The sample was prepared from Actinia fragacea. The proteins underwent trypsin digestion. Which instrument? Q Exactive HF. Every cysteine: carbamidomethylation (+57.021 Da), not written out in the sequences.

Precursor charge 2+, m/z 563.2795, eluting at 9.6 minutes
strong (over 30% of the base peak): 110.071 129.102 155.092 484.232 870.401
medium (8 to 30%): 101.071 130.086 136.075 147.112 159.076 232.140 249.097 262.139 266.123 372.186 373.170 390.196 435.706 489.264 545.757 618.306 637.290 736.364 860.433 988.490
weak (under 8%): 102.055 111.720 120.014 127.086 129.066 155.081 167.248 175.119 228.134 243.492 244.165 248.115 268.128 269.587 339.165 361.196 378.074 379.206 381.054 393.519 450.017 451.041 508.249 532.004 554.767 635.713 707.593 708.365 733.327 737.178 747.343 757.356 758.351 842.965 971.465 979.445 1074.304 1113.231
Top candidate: HQLEEVQDK
Reliability: 99%
Modified residues: none; Calculated monoisotopic mass: 1124.5462 Da; Precursor mass error: -1.6 ppm; Intensity explained: 59%; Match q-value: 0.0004; Protein match: Myosin-10-like (LOC116307794, A0A6P8J216); Observed mass: 1124.544 Da; Order not fixed by the main ion series: none
Peak assignments: y1 = 147.112, y2 = 262.139, y3 = 390.196, y4 = 489.264, y5 = 618.306, y6 = 747.343, y7 = 860.433, y8 = 988.490, b2 = 266.123, b3 = 379.206, b4 = 508.249, b5 = 637.290, b6 = 736.364, b8 = 979.445, y1-H2O = 129.102, y1-NH3 = 130.086, y3-H2O = 372.186, y3-NH3 = 373.170, y8-NH3 = 971.465, b2-H2O = 248.115, b2-NH3 = 249.097, b3-H2O = 361.196, a6 = 708.365, p-NH3++ = 554.767, int(VQ) = 228.134, immonium Q = 101.071, immonium E = 102.055, immonium H = 110.071